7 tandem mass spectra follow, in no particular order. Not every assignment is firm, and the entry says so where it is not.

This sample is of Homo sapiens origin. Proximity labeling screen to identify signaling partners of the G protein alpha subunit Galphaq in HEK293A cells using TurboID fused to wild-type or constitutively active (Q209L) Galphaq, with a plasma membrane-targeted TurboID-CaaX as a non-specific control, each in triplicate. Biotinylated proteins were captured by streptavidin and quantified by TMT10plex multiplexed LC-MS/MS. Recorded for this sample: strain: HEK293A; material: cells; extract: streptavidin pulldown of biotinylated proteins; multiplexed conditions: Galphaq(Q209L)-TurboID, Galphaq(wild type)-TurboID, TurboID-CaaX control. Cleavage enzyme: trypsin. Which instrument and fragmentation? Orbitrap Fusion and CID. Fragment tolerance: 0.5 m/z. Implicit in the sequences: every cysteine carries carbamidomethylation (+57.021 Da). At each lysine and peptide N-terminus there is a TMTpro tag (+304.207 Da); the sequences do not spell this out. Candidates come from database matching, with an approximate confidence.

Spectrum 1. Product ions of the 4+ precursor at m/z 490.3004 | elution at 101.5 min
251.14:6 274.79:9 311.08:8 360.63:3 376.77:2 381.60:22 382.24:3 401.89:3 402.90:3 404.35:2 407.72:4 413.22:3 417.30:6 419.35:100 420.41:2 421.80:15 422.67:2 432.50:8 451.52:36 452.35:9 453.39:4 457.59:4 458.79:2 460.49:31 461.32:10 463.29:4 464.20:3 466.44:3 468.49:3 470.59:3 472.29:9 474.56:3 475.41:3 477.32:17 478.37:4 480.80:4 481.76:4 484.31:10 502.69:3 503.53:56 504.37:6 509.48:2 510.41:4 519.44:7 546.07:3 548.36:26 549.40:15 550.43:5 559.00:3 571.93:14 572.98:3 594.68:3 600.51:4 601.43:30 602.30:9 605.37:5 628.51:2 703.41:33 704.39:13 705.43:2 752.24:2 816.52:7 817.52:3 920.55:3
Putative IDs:
- TAYDIVAGTIVVK | medium
Peak identities: {"451.52": "y1", "452.35": "y1 13C", "460.49": "y6++", "477.32": "b2", "478.37": "b2 13C", "484.31": "b6++", "548.36": "b8++", "920.55": "y6"}

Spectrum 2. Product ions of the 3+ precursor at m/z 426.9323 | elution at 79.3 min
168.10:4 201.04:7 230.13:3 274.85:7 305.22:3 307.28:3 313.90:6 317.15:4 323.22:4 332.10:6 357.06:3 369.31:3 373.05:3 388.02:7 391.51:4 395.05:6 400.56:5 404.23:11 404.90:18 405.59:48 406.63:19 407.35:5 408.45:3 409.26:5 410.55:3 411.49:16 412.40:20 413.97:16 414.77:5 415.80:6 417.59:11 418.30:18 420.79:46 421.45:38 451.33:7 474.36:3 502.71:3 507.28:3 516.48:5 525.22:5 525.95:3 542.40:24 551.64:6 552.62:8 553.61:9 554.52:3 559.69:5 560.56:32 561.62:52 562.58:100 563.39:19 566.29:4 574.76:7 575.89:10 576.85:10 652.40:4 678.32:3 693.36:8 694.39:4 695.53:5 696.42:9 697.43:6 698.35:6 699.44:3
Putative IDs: no reliable match

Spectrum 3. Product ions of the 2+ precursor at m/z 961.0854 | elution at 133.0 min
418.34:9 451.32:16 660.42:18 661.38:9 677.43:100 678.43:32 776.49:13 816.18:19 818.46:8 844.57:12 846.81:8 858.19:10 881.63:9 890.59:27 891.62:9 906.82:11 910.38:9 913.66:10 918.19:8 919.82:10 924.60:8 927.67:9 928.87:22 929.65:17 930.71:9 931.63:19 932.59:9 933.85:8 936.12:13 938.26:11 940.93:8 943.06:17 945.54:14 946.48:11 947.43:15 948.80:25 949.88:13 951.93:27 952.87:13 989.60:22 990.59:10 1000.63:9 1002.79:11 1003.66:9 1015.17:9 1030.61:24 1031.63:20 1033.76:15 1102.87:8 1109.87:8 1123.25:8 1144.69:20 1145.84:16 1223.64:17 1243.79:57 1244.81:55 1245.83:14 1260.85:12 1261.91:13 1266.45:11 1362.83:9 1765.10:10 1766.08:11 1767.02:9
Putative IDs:
- LLEGTIVNVPEK via the M+1 peak | fairly high
Modifications: only the fixed ones
Calculated mass: 1919.1589 Da
Peak identities: {"418.34": "b1", "451.32": "y1", "660.42": "b3", "661.38": "b3 13C", "677.43": "y3", "678.43": "y3 13C", "776.49": "y4", "818.46": "b5", "890.59": "y5", "891.62": "y5 13C", "913.66": "b6-H2O", "931.63": "b6", "932.59": "b6 13C", "989.60": "y6", "990.59": "y6 13C", "1030.61": "b7", "1031.63": "b7 13C", "1144.69": "b8", "1145.84": "b8 13C", "1243.79": "b9", "1244.81": "b9 13C", "1260.85": "y9"}

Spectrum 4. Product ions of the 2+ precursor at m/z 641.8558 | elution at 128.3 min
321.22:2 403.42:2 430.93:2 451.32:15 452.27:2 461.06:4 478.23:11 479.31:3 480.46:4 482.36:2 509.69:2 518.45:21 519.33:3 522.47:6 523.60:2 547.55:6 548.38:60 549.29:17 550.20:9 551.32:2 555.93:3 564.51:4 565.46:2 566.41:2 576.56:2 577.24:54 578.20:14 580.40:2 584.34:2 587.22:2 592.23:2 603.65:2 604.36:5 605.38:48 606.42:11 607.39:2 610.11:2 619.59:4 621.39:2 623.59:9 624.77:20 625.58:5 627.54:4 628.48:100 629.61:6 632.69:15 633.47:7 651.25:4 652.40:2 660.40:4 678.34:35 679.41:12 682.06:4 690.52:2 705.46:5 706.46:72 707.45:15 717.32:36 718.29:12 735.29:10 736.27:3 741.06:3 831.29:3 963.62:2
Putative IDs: no peptide assigned

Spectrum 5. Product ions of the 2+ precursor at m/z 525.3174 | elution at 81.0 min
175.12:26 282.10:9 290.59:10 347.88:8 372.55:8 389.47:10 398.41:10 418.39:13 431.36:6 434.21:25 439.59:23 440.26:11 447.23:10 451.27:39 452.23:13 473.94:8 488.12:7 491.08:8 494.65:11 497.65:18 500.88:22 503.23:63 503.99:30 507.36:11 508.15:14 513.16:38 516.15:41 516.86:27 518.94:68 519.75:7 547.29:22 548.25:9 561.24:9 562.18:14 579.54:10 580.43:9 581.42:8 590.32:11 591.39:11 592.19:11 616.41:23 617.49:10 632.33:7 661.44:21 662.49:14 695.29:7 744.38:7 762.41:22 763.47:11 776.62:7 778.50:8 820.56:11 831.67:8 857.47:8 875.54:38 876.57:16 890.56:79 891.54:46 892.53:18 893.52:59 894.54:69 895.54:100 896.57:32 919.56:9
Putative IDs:
- LEGGTLR | low
Peak identities: {"175.12": "y1", "418.39": "b1", "503.23": "y5", "516.15": "prec-H2O++", "547.29": "b2", "548.25": "b2 13C", "632.33": "y6", "661.44": "b4", "744.38": "b5-H2O", "762.41": "b5", "763.47": "b5 13C", "857.47": "b6-H2O", "875.54": "b6", "876.57": "b6 13C"}

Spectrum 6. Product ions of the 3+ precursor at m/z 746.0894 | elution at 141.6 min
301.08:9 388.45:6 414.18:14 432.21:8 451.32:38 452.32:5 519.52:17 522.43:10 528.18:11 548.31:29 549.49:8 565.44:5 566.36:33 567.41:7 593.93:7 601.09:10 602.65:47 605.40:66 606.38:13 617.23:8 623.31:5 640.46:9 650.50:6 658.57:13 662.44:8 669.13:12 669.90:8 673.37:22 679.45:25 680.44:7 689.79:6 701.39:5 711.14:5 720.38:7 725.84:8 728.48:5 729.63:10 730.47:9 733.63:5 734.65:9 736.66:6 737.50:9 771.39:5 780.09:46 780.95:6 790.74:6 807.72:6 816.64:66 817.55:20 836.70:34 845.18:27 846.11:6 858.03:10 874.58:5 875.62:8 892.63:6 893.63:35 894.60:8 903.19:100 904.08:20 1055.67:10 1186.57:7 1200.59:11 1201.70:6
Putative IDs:
- RSQTTGHLVICMPK | very low
Peak identities: {"451.32": "y1", "452.32": "y1 13C", "548.31": "y2 or b2", "662.44": "y3-NH3", "679.45": "y3", "680.44": "y3 13C", "845.18": "y12++ or b12++", "893.63": "b13++"}

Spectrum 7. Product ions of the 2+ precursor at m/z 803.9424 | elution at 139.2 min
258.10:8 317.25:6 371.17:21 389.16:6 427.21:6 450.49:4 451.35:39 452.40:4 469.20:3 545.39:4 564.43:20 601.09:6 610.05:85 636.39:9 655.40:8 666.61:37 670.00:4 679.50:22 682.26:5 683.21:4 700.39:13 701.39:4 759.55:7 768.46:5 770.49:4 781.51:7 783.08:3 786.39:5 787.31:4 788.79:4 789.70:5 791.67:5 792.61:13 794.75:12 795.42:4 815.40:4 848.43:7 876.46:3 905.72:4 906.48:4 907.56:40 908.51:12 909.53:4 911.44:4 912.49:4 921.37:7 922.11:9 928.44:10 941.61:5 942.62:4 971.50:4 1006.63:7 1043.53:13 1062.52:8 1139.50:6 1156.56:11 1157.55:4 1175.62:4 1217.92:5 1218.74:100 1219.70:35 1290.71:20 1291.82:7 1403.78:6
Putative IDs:
- MYSEIDIK | low
Peak identities: {"451.35": "y1", "452.40": "y1 13C", "564.43": "y2", "679.50": "y3", "792.61": "y4", "794.75": "prec-H2O++", "815.40": "b4", "928.44": "b5", "1043.53": "b6", "1156.56": "b7", "1157.55": "b7 13C"}